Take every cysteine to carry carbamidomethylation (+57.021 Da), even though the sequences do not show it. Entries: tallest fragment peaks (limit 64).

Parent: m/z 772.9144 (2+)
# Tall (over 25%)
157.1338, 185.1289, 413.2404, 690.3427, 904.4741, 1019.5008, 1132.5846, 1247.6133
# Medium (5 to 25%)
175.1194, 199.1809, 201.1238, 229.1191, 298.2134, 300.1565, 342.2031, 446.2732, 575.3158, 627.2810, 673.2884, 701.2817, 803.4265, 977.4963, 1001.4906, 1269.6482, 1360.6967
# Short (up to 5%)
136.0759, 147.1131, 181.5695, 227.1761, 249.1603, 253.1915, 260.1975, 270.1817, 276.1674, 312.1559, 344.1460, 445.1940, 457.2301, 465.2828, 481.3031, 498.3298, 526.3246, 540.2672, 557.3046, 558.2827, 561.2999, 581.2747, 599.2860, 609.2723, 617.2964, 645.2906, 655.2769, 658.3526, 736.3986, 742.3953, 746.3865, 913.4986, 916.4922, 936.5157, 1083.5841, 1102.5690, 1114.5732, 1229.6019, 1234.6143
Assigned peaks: 175.1194 = y1 +R, 276.1674 = y2 +T, 446.2732 = y3 +K(ac), 575.3158 = y4 +E, 690.3427 = y5 +D, 803.4265 = y6 +L, 904.4741 = y7 +T, 1019.5008 = y8 +D, 1132.5846 = y9 +I, 1247.6133 = y10 +D, 1360.6967 = y11 +L, 185.1289 = b2 +AL, 298.2134 = b3 +L, 413.2404 = b4 +D, 526.3246 = b5 +I, 742.3953 = b7 +DT, 1269.6482 = b11, 557.3046 = y4-H2O, 1001.4906 = y8-H2O, 1114.5732 = y9-H2O, 1229.6019 = y10-H2O, 157.1338 = a2, 498.3298 = a5, 199.1809 = int(LL-CO), 201.1238 = int(LD-CO), 227.1761 = int(LL), 229.1191 = int(LD), 300.1565 = int(EK(ac)), 342.2031 = int(LLD), 344.1460 = int(DID), 445.1940 = int(DIDT), 457.2301 = int(LDID)
Best match: ALLDIDTLDEK(ac)TR (prob. 99%)
Formula: C66H113N17O25 | Calculated monoisotopic mass: 1543.8094 Da | Mass error: +3.2 ppm | Cleavages seen: 11 of 12 | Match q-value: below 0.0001 | Protein: Eukaryotic translation initiation factor 3 subunit J (HCR1, Q05775) | Organism: Saccharomyces cerevisiae | Stretches of unproven order: A1-L2

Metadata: Material from Saccharomyces cerevisiae was analysed. Experimental condition: material: cells; medium: medium lacking leucine and uracil. Proteolytic enzyme: trypsin. MS instrument: Orbitrap Eclipse | fragmentation: HCD.